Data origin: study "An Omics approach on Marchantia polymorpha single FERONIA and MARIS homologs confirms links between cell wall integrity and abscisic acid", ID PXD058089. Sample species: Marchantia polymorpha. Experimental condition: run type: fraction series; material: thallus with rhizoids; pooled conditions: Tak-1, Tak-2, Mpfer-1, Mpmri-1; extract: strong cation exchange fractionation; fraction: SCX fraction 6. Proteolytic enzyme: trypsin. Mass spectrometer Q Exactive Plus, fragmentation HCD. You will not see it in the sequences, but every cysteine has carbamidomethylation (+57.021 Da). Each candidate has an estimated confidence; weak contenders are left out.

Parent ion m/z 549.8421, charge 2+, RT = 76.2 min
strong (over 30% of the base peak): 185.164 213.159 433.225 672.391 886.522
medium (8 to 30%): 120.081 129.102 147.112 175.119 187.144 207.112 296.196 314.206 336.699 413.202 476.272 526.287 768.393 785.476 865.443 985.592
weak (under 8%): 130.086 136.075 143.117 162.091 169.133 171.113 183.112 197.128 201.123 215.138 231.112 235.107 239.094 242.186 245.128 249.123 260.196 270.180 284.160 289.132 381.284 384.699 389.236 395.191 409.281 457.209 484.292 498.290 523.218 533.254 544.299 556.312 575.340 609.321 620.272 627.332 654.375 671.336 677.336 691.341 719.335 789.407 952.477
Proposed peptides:
- IVTLPVSELK (confident)
Mods: none | Molecular formula: C51H91N11O15 | Theoretical neutral mass: 1097.6696 Da | Error: +0.0 ppm | Intensity explained: 71% | Backbone bonds with an ion: 9 of 9 | Observed mass: 1097.670 Da
What each peak is:
147.112 → y1
260.196 → y2
389.236 → y3
476.272 → y4
575.340 → y5
672.391 → y6
336.699 → y6 2+
785.476 → y7
886.522 → y8
985.592 → y9
213.159 → b2
314.206 → b3
129.102 → y1-H2O
130.086 → y1-NH3
242.186 → y2-H2O
654.375 → y6-H2O
484.292 → y9-H2O 2+
296.196 → b3-H2O
409.281 → b4-H2O
185.164 → a2
169.133 → int. PV-CO
183.112 → int. VT-H2O
187.144 → int. TL-CO
197.128 → int. PV
201.123 → int. VT
215.138 → int. TL
284.160 → int. PVS
413.202 → int. PVSE
526.287 → int. PVSEL